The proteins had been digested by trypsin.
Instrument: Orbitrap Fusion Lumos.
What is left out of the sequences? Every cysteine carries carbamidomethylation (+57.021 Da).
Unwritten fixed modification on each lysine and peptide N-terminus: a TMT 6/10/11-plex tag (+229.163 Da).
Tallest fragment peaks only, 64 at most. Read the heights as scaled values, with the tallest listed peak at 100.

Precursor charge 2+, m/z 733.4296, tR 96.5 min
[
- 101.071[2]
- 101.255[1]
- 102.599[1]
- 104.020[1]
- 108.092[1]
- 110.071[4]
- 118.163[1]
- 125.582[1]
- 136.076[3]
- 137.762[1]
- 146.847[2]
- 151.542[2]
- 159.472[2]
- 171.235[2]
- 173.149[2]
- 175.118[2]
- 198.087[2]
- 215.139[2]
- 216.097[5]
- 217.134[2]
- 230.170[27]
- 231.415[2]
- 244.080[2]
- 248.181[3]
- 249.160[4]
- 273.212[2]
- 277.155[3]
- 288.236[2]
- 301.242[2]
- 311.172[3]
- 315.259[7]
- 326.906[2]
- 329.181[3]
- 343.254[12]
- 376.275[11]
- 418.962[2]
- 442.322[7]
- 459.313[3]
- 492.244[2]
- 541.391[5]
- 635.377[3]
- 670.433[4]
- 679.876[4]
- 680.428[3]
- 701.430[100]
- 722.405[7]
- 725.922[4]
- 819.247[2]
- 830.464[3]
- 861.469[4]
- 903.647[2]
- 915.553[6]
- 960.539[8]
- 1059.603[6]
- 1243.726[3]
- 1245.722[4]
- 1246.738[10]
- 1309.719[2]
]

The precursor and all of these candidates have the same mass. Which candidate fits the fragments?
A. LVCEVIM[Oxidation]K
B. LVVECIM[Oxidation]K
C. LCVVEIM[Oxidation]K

Pick B, LVVECIM[Oxidation]K.

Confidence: 99%
Matched peaks:
| m/z | ion |
|---|---|
| 376.275 | y1+ +K |
| 343.254 | b1+ +L |
| 442.322 | b2+ +V |
| 541.391 | b3+ +V |
| 670.433 | b4+ +E |
| 830.464 | b5+ +C |
| 459.313 | y2-CH4SO+ |
| 861.469 | y5-CH4SO+ |
| 960.539 | y6-CH4SO+ |
| 1059.603 | y7-CH4SO+ |
| 315.259 | a1+ |
| 701.430 | precursor-CH4SO++ |
| 230.170 | cleaved tag |